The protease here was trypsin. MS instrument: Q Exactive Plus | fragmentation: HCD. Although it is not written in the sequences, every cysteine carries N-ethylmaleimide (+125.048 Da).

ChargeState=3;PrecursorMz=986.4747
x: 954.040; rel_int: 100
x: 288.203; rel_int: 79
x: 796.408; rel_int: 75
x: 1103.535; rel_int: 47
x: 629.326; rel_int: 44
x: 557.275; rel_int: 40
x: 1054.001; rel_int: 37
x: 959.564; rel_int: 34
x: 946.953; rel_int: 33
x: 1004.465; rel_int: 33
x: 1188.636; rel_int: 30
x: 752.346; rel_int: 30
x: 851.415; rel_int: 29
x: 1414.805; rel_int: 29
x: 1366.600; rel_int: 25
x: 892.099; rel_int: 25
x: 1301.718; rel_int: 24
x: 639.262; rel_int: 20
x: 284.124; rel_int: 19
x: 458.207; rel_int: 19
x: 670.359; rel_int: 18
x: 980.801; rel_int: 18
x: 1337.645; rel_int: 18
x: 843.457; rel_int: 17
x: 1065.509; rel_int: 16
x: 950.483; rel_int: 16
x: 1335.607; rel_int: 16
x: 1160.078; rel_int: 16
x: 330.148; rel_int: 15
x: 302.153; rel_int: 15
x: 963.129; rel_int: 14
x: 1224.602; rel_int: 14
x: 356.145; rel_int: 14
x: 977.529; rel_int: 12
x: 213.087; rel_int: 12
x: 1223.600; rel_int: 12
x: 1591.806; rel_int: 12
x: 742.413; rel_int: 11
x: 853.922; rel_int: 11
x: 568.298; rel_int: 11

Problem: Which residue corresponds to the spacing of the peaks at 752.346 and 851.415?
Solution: The step is 99.069; valine (V) has residue mass 99.068 and matches it.

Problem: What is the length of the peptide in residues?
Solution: The peptide has 27 residues.

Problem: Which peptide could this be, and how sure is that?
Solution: APDPEEIVVDGEDPSALNEHTLPEDLR
Estimated confidence: confident, 98%
Runners-up: none

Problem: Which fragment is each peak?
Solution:
m/z 288.20: y2
m/z 629.33: y5
m/z 742.41: y6
m/z 843.46: y7
m/z 1223.60: y10
m/z 1591.81: y14
m/z 796.41: y14^2
m/z 853.92: y15^2
m/z 946.95: y17^2
m/z 1004.47: y18^2
m/z 1054.00: y19^2
m/z 1103.54: y20^2
m/z 1160.08: y21^2
m/z 1224.60: y22^2
m/z 1337.65: y24^2
m/z 892.10: y24^3
m/z 284.12: b3
m/z 639.26: b6
m/z 752.35: b7
m/z 851.42: b8
m/z 950.48: b9
m/z 1065.51: b10
m/z 1366.60: b13
m/z 1335.61: b25^2
m/z 980.80: parent-NH3^3
m/z 213.09: internal PD
m/z 356.15: internal PEE
m/z 568.30: internal PEEIV